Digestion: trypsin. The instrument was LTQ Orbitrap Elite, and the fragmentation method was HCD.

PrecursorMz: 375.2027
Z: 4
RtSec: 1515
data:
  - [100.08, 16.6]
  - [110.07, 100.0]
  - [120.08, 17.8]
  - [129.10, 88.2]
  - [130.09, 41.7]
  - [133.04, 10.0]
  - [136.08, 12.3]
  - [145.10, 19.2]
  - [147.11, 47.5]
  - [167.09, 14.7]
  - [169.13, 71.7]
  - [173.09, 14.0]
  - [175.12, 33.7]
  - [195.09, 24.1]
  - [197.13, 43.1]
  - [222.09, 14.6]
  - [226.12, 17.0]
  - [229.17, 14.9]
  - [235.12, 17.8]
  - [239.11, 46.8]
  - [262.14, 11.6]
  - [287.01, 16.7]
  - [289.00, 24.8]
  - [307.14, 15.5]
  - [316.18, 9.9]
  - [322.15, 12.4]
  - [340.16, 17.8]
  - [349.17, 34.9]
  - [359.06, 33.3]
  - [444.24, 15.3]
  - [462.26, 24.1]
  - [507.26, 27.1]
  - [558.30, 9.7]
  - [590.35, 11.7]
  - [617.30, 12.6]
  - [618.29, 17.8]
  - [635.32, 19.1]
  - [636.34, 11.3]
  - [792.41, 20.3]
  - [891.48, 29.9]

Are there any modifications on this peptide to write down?
Negative.

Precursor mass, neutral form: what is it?
(m/z − 1.00728) × 4 = 1496.782 Da.

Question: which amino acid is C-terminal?
Lysine (K)

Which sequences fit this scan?
ATTHPVVSDKLSDK
Reliability: 0.99

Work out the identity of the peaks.
y1+ (147.11) | y2+ (262.14) | y3+ (349.17) | y4+ (462.26) | y5+ (590.35) | y7+ (792.41) | y8+ (891.48) | b2+ (173.09) | y1-H2O+ (129.10) | y1-NH3+ (130.09) | y4-H2O+ (444.24) | a2+ (145.10) | internal TTH-H2O (322.15) | internal TTH (340.16) | immonium H (110.07)

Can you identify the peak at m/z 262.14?
m/z: 262.14 | Ion: y2+ | Description: the last 2 residues (DK), charge 1+

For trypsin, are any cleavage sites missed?
1, after K10.

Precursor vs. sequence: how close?
Theoretical m/z 375.2031; mass error -1.2 ppm.

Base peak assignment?
m/z 110.07 is due to immonium H, that is, the immonium ion of histidine.